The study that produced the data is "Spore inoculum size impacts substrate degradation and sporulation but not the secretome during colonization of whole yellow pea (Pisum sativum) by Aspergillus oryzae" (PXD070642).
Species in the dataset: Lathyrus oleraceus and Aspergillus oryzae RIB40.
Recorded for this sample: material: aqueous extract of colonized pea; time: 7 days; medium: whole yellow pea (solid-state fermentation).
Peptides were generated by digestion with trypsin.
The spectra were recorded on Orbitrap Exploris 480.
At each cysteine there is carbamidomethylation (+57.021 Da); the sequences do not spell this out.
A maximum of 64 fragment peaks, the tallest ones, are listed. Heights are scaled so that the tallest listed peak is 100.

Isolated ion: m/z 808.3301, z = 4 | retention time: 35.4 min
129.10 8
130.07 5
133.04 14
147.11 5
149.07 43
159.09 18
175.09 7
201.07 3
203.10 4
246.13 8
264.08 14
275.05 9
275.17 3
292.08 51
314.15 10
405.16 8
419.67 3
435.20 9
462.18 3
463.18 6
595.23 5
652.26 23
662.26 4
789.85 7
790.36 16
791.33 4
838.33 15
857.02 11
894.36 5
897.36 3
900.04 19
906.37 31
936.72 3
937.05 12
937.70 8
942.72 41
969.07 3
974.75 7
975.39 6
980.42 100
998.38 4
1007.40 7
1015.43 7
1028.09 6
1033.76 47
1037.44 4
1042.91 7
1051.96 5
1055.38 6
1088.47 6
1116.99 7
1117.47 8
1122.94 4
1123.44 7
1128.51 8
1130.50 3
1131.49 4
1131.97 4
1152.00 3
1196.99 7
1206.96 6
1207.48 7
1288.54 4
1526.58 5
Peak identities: 147.11 -> y1 +K, 275.17 -> y2 +Q, 435.20 -> y3 +C, 595.23 -> y4 +C, 652.26 -> y5 +G, 838.33 -> y6 +W, 419.67 -> y6²⁺, 1055.38 -> y8 +GC, 1526.58 -> y13, 906.37 -> y15²⁺ +ER, 1007.40 -> y17²⁺ +SD, 1042.91 -> y18²⁺ +A, 1122.94 -> y19²⁺ +C, 1206.96 -> y21²⁺ +PA, 857.02 -> y22³⁺ +R, 900.04 -> y23³⁺ +E, 942.72 -> y24³⁺ +Q, 1033.76 -> y26³⁺ +CL, 292.08 -> b2 +MC, 405.16 -> b3 +L, 662.26 -> b5 +QE, 980.42 -> b17²⁺, 1088.47 -> b19²⁺ +SE, 1116.99 -> b20²⁺ +G, 1196.99 -> b21²⁺ +C, 129.10 -> y1-H2O, 897.36 -> y15-H2O²⁺, 1015.43 -> b18-NH3²⁺, 264.08 -> a2, 133.04 -> imm(C(cam)), 159.09 -> imm(W), 1123.44 -> y19²⁺ 13C
Interpretation: MCLQERPACASDERPTGSEGCWGCCQK
Probability correct: 99%
Modified residues: only the fixed ones | Error: -0.4 ppm | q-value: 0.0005 | Protein: AsorizinA (oeiA, A0A0H5BJN0) | Measured neutral mass: 3229.291 Da | Specificity: one end was not made by the enzyme | Order taken from the database: P7-A8, S11-D12, E13-R14, P15-G17, S18-E19